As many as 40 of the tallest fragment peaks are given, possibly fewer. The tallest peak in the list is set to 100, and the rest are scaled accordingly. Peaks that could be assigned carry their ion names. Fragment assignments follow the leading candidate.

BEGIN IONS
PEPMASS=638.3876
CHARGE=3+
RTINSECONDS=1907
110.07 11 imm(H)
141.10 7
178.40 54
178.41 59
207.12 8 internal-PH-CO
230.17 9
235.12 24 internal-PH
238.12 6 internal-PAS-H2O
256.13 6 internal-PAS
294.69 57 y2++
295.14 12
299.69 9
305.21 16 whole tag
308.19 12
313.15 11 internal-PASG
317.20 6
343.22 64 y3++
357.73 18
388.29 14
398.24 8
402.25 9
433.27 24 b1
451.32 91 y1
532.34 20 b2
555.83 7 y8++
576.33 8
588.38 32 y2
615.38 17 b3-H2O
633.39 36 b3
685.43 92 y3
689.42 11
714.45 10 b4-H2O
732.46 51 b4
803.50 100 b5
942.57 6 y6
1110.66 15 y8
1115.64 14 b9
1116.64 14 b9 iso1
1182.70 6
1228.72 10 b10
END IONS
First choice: (tmtpro)-QVTVAPASGLPHK(tmtpro) (99%)
Chemical formula: C74[13C]14H147N19[15N]4O23
Calculated monoisotopic mass: 1912.1391 Da
Precursor error: +1.0 ppm
Backbone bonds with an ion: 10 of 12
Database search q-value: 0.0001
Protein match: Tyrosine-protein kinase ABL1 (ABL1, P00519)
Protein positions: 821-833
Taxon: Homo sapiens
Observed mass: 1912.141 Da
Residues the ladder does not order: P6-A7, S8-G9

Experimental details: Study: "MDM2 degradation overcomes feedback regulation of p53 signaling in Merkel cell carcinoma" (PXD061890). The sample analysed here came from Homo sapiens. Protein digestion was performed with trypsin. Note that the data were acquired on Orbitrap Fusion Lumos with HCD fragmentation.